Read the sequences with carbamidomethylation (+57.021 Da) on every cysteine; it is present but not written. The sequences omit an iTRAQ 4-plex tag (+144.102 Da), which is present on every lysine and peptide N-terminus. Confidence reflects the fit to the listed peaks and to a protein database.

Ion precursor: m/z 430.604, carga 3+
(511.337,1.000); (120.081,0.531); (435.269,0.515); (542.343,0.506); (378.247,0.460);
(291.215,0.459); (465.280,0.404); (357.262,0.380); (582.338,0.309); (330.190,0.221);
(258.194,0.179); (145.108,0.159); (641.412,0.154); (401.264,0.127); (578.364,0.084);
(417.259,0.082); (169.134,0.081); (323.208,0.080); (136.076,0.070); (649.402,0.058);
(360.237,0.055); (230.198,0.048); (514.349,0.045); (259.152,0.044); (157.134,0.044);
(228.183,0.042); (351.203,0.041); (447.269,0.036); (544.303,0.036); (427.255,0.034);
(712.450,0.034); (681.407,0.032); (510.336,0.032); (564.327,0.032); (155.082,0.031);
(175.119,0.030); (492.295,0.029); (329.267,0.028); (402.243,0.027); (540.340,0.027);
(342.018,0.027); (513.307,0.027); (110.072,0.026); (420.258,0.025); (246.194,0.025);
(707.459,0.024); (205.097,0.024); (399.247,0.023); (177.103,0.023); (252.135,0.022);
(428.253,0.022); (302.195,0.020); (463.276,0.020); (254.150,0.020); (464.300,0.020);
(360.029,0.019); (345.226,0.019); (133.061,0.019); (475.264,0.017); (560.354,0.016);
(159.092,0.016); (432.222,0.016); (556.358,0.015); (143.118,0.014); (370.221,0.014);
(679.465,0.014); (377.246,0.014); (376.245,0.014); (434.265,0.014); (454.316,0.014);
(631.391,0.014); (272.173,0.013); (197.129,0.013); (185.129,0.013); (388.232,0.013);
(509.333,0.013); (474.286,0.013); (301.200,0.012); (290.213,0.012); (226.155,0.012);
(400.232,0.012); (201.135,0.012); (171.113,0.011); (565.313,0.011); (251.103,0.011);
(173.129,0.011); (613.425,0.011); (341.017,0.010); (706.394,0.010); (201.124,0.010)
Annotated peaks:
- y1 +K, 291.22
- y2 +S, 378.25
- y3 +S, 465.28
- y4 +L, 578.36
- y5 +A, 649.40
- b1 +N, 259.15
- b2 +A, 330.19
- b4 +VI, 542.34
- b5 +V, 641.41
- b6 +A, 712.45
- y2-18, 360.24
- y3-18, 447.27
- y4-18, 560.35
- y5-18, 631.39
- a2, 302.20
- a3, 401.26
- a4, 514.35
- intact tag, 145.11
Peptide call: NAVIVALSSK, 99%
Modifications: only the fixed ones | Monoisotopic mass: 1288.7958 Da | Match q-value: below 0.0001 | From protein: Ubiquitin-conjugating enzyme E2 K (Ube2k, P61087) | Protein's organism: Mus musculus | Measured neutral mass: 1288.790 Da | Order not fixed by the main ion series: V3-I4

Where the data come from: Sample source (organism): Mus musculus. Conditions of this sample: material: sperm; itraq mix: Cmtm4 knockout and wild type. enzyme=trypsin. For these measurements the instrument was Q Exactive.